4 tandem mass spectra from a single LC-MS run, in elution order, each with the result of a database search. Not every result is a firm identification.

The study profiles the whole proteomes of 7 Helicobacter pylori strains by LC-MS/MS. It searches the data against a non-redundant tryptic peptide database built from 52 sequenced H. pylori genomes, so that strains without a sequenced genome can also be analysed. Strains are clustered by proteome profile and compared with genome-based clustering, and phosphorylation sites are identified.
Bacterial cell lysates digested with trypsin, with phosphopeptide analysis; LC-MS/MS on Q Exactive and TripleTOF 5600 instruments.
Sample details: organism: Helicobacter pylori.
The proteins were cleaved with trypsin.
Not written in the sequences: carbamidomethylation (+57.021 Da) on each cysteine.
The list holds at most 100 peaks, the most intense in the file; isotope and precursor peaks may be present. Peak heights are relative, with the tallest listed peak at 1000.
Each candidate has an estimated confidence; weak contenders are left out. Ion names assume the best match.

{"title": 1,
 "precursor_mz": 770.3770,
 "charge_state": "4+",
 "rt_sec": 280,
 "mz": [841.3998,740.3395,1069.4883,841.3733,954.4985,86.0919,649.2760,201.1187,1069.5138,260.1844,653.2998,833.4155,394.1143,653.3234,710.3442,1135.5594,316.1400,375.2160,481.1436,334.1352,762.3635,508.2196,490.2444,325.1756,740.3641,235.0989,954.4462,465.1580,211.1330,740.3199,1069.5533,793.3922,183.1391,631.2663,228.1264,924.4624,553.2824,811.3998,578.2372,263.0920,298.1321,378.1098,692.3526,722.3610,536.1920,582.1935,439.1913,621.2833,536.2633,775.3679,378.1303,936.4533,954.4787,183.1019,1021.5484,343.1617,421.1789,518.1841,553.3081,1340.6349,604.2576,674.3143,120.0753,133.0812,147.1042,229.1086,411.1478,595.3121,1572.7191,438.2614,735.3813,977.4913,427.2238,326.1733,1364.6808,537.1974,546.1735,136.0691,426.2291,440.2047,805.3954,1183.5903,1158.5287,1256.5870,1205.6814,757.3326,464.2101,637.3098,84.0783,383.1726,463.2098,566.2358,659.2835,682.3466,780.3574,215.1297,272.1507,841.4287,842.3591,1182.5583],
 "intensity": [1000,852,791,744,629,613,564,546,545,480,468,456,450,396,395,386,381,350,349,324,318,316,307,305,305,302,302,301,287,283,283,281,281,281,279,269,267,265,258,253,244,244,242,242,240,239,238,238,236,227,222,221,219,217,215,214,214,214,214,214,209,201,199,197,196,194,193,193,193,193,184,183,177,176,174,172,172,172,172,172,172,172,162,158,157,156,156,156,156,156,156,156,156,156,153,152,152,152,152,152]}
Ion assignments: 841.3998: y7+, 740.3395: y6+, 954.4985: y17++, 649.2760: b6+, 201.1187: b2+, 1069.5138: y9+, 833.4155: b8+, 653.3234: y5+, 375.2160: y3+, 762.3635: b7+, 490.2444: y4+, 465.1580: internal SDFD, 631.2663: b6-H2O+, 578.2372: b5+, 621.2833: a6+, 378.1303: internal DFD, 936.4533: y8-H2O+, 954.4787: y8+, 1340.6349: b13-NH3+, 463.2098: b4+, 682.3466: y18+++
Top candidate: LSDFDAIASNHVSITPLN(+0.98)LDLTSYDDLK
ID confidence: 0.30
Alternatives: LSDFDAIASN(+0.98)HVSITPLNLDLTSYDDLK - 0.30; LSDFDAIASNHVSITPLNLDLTSYDDLK selected as M+1 - 0.20

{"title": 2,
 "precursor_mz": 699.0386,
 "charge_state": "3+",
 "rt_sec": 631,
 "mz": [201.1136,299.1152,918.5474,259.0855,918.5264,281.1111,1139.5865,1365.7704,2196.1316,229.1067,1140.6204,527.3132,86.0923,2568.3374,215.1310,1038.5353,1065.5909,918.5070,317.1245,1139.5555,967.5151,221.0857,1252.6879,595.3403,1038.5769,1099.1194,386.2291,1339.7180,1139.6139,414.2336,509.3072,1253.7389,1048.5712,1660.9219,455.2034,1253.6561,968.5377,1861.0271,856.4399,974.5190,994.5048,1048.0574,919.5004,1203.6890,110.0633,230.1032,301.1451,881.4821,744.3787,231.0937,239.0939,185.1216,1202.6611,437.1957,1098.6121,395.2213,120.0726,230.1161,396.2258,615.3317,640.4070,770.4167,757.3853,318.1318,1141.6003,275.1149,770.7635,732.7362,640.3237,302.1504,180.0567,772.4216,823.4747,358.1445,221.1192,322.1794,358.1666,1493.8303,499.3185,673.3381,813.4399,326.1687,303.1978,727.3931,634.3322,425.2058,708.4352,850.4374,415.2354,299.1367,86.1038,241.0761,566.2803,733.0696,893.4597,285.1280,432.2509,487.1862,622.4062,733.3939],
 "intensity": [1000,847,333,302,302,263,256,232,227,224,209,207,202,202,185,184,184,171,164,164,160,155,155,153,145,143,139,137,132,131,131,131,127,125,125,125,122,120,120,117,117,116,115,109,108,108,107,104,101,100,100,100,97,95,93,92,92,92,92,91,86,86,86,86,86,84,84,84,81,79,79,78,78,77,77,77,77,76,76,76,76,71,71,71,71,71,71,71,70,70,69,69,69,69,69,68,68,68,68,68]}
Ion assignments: 918.5264: y8+, 527.3132: y5-H2O+, 1065.5909: y9+, 1339.7180: y11+, 414.2336: y4-H2O+, 1660.9219: y14+, 1861.0271: y16+, 974.5190: y17++, 1048.0574: precursor++, 1202.6611: y10+, 303.1978: y3+, 415.2354: y4-H2O+ 13C, 893.4597: b8+, 432.2509: y4+
Top candidate: FSSLHALHHFPLYIEGVK
ID confidence: 0.90
Alternatives: -
Calculated mass: 2094.1051 Da
Bond coverage: 9 of 17
Order not shown by the fragments: S3-L4, H5-L7, P11-I14, G16-K18

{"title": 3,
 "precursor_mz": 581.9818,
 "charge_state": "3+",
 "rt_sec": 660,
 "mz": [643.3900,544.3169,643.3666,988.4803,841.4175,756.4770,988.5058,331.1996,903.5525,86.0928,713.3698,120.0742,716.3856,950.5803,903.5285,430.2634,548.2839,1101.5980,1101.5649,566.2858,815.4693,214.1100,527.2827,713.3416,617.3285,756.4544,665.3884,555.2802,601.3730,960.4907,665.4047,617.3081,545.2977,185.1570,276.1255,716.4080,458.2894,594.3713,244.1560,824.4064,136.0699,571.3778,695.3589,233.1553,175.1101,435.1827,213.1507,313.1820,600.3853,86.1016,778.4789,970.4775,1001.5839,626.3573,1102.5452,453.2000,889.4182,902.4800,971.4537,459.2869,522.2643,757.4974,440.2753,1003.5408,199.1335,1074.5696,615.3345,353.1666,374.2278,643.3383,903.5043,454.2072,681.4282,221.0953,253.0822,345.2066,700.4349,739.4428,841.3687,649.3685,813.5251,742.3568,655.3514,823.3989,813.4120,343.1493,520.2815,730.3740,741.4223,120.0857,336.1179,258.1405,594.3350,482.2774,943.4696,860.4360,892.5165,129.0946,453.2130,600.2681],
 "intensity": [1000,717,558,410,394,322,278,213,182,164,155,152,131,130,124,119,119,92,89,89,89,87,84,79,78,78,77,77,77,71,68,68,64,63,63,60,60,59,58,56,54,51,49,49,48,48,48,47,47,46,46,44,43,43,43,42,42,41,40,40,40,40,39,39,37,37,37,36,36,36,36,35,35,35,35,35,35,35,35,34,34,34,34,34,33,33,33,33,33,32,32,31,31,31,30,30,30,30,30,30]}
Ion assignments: 643.3900: y6+, 544.3169: y5+, 988.4803: b8+, 841.4175: b7+, 756.4770: y7+, 903.5525: y8+, 713.3698: b6+, 548.2839: b5-H2O+, 1101.5649: b9+, 566.2858: b5+, 960.4907: a8+, 824.4064: b7-NH3+, 695.3589: b6-H2O+, 970.4775: b8-H2O+, 626.3573: y6-NH3+, 971.4537: b8-NH3+, 739.4428: y7-NH3+, 823.3989: b7-H2O+, 453.2130: b4+
Top candidate: VN(+0.98)HTIFQFLVNVGVR
ID confidence: 0.95
Alternatives: -
Calculated mass: 1742.9468 Da
Bond coverage: 7 of 14
Order not shown by the fragments: V1-T4, N11-R15

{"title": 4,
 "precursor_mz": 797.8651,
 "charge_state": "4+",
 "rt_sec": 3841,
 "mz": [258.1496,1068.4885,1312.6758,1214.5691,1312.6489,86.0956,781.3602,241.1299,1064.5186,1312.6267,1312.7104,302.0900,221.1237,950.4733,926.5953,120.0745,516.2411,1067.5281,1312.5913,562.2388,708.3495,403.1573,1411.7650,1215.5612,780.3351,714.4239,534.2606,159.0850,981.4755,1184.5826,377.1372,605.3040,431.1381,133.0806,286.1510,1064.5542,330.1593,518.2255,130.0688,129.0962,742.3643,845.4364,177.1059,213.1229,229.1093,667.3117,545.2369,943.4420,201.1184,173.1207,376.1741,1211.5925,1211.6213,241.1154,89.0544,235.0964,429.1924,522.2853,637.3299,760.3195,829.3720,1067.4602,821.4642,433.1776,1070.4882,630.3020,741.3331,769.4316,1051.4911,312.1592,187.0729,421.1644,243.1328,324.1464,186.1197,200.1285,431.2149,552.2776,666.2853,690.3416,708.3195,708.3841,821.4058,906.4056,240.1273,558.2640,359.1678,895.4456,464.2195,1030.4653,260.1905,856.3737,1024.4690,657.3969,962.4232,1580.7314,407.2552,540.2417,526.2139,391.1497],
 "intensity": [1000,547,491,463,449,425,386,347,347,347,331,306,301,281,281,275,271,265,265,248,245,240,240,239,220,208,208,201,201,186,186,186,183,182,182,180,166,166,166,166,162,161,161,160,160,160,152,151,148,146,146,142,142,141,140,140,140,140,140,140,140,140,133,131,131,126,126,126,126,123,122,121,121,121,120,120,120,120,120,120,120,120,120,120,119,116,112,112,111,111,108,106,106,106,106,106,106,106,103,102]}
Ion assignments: nothing assigned
Top candidate: no peptide assigned